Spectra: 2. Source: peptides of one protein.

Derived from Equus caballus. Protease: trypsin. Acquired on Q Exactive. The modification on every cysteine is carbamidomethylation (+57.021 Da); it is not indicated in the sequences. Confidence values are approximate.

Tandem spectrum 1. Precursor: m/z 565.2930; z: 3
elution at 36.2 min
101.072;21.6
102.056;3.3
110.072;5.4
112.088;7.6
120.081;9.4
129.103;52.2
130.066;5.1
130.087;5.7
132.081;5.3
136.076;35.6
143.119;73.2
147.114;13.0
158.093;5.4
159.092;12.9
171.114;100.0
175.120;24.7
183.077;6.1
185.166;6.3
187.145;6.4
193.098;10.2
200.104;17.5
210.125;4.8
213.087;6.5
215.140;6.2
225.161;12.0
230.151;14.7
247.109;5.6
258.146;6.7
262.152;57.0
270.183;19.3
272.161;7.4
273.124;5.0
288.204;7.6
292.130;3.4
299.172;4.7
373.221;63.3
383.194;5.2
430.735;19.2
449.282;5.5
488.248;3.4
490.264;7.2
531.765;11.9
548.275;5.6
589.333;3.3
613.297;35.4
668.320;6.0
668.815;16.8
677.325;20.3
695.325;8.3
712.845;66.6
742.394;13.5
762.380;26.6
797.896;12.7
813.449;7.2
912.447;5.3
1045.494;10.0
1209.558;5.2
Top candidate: VAVAQYSDDVRVESR (0.99)
Fragment ions: 175.120 y1 +R, 262.152 y2 +S, 490.264 y4 +VE, 373.221 y6 2+ +VR, 430.735 y7 2+ +D, 488.248 y8 2+ +D, 531.765 y9 2+ +S, 613.297 y10 2+ +Y, 677.325 y11 2+ +Q, 712.845 y12 2+ +A, 762.380 y13 2+ +V, 797.896 y14 2+ +A, 171.114 b2 +VA, 270.183 b3 +V, 158.093 y1-NH3, 1045.494 y9-NH3, 668.320 y11-H2O 2+, 668.815 y11-NH3 2+, 143.119 a2, 200.104 internal AQ, 292.130 internal QY, 299.172 internal VAQ, 101.072 immonium Q, 102.056 immonium E, 112.088 immonium R-NH3, 136.076 immonium Y

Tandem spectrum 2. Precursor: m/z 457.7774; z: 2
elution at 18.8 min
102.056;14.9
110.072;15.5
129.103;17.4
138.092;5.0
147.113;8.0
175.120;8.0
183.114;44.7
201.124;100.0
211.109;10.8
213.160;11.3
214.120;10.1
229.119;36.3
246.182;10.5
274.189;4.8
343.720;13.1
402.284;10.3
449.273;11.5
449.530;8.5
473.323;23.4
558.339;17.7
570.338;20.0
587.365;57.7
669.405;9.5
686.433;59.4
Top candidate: EVVNAVRK (0.99)
Fragment ions: 147.113 y1 +K, 402.284 y3 +VR, 473.323 y4 +A, 587.365 y5 +N, 686.433 y6 +V, 343.720 y6 2+, 229.119 b2 +EV, 129.103 y1-H2O, 570.338 y5-NH3, 669.405 y6-NH3, 211.109 b2-H2O, 102.056 a1, 201.124 a2, 214.120 internal VN

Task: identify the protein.
Collagen alpha-3(VI) chain (COL6A3, A0A5F5PTP6).